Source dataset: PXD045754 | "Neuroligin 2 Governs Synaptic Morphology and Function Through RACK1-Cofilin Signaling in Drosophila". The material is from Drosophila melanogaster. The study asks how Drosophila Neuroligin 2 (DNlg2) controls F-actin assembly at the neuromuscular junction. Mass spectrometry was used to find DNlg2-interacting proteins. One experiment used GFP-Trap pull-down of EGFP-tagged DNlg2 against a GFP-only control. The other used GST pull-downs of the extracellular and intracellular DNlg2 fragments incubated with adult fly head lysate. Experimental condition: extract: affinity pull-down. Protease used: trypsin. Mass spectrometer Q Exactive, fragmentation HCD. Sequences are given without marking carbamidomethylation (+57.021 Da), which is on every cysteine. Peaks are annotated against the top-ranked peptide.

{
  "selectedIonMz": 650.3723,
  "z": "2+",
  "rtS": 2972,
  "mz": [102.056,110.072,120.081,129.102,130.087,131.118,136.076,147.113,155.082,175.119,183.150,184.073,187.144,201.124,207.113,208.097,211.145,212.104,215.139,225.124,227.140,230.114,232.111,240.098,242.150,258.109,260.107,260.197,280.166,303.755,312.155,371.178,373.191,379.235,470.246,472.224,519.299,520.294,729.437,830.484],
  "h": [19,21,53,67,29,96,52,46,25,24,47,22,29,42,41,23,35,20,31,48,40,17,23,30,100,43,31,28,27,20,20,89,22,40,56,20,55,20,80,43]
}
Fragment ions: {"y1": 147.113, "y2": 260.197, "y4": 519.299, "y6": 729.437, "y7": 830.484, "b2": 242.150, "y1-H2O": 129.102, "y1-NH3": 130.087, "b2-NH3": 225.124, "int PIC": 371.178, "int ICV": 373.191, "int PICV": 470.246, "int TPIC": 472.224, "immonium E": 102.056}
Rank 1: IQEVTPICVLK
Probability: 0.99
Monoisotopic mass: 1298.7268 Da
Matched intensity: 45%
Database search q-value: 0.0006
Source protein: Xaa-Pro aminopeptidase ApepP (ApepP, Q9VJG0)
Location: 301-311
Precursor neutral mass: 1298.730 Da